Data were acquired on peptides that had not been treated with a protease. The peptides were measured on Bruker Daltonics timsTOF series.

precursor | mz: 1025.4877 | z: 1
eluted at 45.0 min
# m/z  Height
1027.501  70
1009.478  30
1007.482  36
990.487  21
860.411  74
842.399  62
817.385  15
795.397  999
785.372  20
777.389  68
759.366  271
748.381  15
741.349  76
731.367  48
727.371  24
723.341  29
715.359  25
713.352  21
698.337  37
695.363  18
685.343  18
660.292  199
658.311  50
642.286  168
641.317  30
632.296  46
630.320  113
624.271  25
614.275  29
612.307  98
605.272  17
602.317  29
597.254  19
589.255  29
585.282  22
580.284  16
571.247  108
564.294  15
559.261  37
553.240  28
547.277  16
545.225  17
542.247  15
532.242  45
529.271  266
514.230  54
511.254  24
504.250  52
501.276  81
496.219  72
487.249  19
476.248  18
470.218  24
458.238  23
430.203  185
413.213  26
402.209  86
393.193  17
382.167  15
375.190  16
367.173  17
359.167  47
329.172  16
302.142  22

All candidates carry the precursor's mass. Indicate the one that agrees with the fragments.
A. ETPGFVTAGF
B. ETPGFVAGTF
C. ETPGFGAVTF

Answer: C

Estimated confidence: firm
Annotation:
int(PGF)	302.142
int(PGFG)	359.167
int(PGFGA)	430.203
y5-H2O	476.248
b5-H2O	514.230
int(PGFGAV)	529.271
b5	532.242
b6-H2O	571.247
b6	589.255
a7	632.296
y6	641.317
b7-H2O	642.286
b7	660.292
y7	698.337
a8	731.367
b8-H2O	741.349
b8	759.366
y8-H2O	777.389
y8	795.397
b9-H2O	842.399
b9	860.411
precursor-H2O	1007.482